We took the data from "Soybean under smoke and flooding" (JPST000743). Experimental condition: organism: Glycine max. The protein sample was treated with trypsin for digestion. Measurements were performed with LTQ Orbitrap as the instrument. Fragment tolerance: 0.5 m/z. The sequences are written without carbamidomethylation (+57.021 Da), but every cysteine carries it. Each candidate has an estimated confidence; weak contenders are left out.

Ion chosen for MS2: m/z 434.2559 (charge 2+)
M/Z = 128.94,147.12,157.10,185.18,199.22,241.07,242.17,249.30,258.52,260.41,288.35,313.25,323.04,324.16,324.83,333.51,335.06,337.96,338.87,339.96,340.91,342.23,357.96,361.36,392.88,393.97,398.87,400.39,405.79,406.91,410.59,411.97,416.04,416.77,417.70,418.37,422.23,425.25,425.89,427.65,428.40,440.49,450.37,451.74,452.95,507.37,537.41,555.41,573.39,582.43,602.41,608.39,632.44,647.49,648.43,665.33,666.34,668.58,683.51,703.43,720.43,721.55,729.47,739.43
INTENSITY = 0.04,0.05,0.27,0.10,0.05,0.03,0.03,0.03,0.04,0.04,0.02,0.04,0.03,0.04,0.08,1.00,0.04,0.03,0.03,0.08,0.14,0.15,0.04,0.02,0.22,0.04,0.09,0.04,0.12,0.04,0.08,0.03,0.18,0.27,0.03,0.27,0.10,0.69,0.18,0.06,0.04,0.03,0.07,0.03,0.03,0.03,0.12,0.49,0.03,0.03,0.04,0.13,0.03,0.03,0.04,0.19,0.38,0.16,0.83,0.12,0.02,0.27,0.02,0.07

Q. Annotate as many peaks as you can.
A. y(1) +K at 147.12; y(2) +L at 260.41; y(3) +T at 361.36; y(4) +G at 418.37; y(5) +H at 555.41; y(6) +Q at 683.51; y(6)²⁺ at 342.23; y(7)²⁺ +I at 398.87; b(2) +AI at 185.18; b(3) +Q at 313.25; b(4) +H at 450.37; b(5) +G at 507.37; b(6) +T at 608.39; b(7) +L at 721.55; y(4)-H2O at 400.39; y(5)-H2O at 537.41; y(6)-H2O²⁺ at 333.51; b(7)-H2O at 703.43; precursor-H2O²⁺ at 425.25

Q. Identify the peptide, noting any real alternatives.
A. AIQHGTLK
Posterior probability: 99%

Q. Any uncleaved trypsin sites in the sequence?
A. It has none.